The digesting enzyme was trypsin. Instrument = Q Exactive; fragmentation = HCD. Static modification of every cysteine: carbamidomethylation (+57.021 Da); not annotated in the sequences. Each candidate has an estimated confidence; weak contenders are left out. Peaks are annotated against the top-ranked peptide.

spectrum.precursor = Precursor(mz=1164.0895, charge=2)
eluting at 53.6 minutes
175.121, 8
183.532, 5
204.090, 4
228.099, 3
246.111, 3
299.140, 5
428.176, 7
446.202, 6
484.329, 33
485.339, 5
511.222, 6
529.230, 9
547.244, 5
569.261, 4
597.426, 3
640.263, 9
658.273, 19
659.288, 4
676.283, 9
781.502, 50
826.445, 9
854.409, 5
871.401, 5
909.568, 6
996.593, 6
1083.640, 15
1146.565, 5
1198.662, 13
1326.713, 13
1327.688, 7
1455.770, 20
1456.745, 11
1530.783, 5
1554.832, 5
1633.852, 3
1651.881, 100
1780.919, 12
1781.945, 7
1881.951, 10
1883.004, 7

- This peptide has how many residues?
  The peptide has 22 residues.

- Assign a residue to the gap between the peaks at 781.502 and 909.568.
  For a gap of 128.066, the match is glutamine (Q), with residue mass 128.059.

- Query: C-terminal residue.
  It is arginine (R).

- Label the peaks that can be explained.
  175.121: y(1) | 484.329: y(4) | 781.502: y(7) | 909.568: y(8) | 996.593: y(9) | 1083.640: y(10) | 1198.662: y(11) | 1326.713: y(12) | 1455.770: y(13) | 1554.832: y(14) | 1651.881: y(15) | 826.445: y(15)²⁺ | 1780.919: y(16) | 246.111: b(3) | 547.244: b(6) | 676.283: b(7) | 1633.852: y(15)-H2O | 228.099: b(3)-H2O | 299.140: b(4)-H2O | 428.176: b(5)-H2O | 529.230: b(6)-H2O | 658.273: b(7)-H2O | 854.409: b(9)-H2O | 569.261: int(PVEQD)

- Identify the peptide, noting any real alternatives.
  {"SGTAETEPVEQDSSQPSLPLVR": "near certain, 99%"}

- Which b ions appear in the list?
  b3, b6 and b7.